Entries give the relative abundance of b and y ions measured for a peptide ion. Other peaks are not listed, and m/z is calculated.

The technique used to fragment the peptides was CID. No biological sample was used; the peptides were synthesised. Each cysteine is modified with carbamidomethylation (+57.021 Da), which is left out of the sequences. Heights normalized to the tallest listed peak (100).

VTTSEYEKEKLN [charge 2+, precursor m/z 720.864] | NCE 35
(374.240) 3 = y3, (503.282) 3 = y4, (518.246) 7 = b5, (570.283) 13 = y9++, (598.296) 13 = b10++, (620.806) 37 = y10++
(631.377) 17 = y5, (654.838) 100 = b11++, (671.330) 17 = y11++, (681.309) 7 = b6, (760.420) 7 = y6, (923.483) 17 = y7
(938.447) 3 = b8, (1052.526) 3 = y8, (1067.489) 13 = b9, (1139.558) 7 = y9, (1195.584) 13 = b10, (1240.606) 3 = y10

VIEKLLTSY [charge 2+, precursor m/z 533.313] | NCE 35
(182.081) 15 = y1, (213.160) 25 = b2, (269.113) 19 = y2, (342.202) 4 = b3, (370.161) 30 = y3, (442.776) 5 = b8++
(470.297) 4 = b4, (483.245) 11 = y4, (583.381) 8 = b5, (596.329) 4 = y5, (696.465) 55 = b6, (724.424) 12 = y6
(797.513) 23 = b7, (853.467) 100 = y7, (884.545) 21 = b8, (966.551) 3 = y8

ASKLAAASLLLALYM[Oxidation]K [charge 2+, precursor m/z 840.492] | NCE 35
(287.171) 7 = b3, (294.148) 13 = y2, (400.255) 30 = b4, (457.212) 63 = y3, (463.787) 7 = b10++, (471.293) 23 = b5
(520.329) 7 = b11++, (534.312) 3 = y9++, (542.330) 40 = b6, (569.831) 10 = y10++, (570.296) 77 = y4, (612.390) 13 = b13++
(613.367) 57 = b7, (640.868) 57 = y12++, (641.333) 100 = y5, (693.921) 13 = b14++, (697.410) 17 = y13++, (700.399) 27 = b8
(754.417) 87 = y6, (761.457) 43 = y14++, (767.439) 10 = b15++, (804.973) 40 = y15++, (813.483) 83 = b9, (867.501) 70 = y7
(926.567) 57 = b10, (980.585) 40 = y8, (1039.651) 80 = b11, (1067.617) 90 = y9, (1110.688) 73 = b12, (1138.654) 80 = y10
(1209.691) 70 = y11, (1223.772) 77 = b13, (1280.728) 80 = y12, (1386.836) 17 = b14, (1393.812) 30 = y13, (1533.871) 10 = b15

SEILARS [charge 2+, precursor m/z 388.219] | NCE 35
(217.082) 59 = b2, (262.151) 5 = y2, (280.182) 9 = y5++, (330.166) 34 = b3, (333.188) 30 = y3, (335.698) 25 = b6++
(344.703) 2 = y6++, (443.250) 16 = b4, (446.272) 60 = y4, (514.287) 5 = b5, (559.356) 100 = y5, (670.388) 11 = b6